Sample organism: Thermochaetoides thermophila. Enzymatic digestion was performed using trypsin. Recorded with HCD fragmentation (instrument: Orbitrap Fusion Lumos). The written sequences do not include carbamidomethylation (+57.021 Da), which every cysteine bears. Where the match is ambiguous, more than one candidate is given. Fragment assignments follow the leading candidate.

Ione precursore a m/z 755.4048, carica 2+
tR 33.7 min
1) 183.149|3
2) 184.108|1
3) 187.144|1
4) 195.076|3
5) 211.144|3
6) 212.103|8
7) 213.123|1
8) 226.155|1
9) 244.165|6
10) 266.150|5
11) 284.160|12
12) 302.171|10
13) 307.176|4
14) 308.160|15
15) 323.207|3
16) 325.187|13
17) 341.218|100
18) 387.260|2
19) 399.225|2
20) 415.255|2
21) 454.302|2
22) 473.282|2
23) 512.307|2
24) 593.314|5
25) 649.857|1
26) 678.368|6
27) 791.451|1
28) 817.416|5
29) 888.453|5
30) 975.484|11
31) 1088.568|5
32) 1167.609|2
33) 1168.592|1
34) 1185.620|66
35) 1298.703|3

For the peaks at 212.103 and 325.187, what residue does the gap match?
Difference 113.084, in line with leucine or isoleucine (L/I) (residue mass 113.084).

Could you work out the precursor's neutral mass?
With 1.00728 as the proton mass, (m/z − 1.00728) × 2 = 1508.795 Da.

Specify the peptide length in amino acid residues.
Residue count: 14.

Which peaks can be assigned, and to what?
* 473.282 = y4
* 817.416 = y7 +SQE
* 888.453 = y8 +A
* 975.484 = y9 +S
* 1088.568 = y10 +L
* 1185.620 = y11 +P
* 593.314 = y11(2+)
* 1298.703 = y12 +L
* 649.857 = y12(2+)
* 212.103 = b2 +NP
* 325.187 = b3 +L
* 1167.609 = y11-18
* 1168.592 = y11-17
* 195.076 = b2-17
* 307.176 = b3-18
* 308.160 = b3-17
* 184.108 = a2
* 183.149 = int PL-28
* 211.144 = int PL

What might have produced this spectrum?
NPLPLSASQEAQVR
Assignment confidence: confident, 99%

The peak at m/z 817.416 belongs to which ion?
The ion y7 gives the peak at m/z 817.416; it corresponds to the last 7 residues (SQEAQVR), charge 1+.

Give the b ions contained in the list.
b2 and b3.